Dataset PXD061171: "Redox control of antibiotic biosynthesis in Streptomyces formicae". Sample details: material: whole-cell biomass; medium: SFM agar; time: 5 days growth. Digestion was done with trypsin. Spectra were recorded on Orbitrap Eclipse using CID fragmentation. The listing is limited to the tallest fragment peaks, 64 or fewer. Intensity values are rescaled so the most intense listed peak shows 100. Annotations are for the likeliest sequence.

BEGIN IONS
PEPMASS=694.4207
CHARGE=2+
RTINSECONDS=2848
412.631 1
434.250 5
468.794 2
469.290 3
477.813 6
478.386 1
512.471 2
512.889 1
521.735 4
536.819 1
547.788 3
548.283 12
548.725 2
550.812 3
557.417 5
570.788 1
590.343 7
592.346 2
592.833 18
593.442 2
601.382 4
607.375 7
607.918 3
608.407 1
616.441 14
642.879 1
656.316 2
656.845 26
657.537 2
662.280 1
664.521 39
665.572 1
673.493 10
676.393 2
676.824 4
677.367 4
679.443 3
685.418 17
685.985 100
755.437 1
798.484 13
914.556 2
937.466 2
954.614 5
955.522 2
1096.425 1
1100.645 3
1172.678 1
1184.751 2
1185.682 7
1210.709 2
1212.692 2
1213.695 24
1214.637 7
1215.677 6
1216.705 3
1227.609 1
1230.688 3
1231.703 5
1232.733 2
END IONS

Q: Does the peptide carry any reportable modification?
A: Yes, namely a TMTpro tag on the N-terminus.

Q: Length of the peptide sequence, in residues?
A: It has 9 residues.

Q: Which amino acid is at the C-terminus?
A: That is arginine (R).

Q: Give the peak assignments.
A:
- b1+, 434.250
- y8-H2O++, 468.794
- y8-NH3++, 469.290
- y8++, 477.813
- b7++, 550.812
- b2+, 590.343
- b8++, 607.375
- precursor-H2O++, 685.418
- y7+, 798.484
- b5+, 914.556
- y8+, 954.614
- b7+, 1100.645
- b8+, 1213.695

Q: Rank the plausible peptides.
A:
1. [+304.2071]-ERPVQSVLR: 0.98

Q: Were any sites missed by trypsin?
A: None.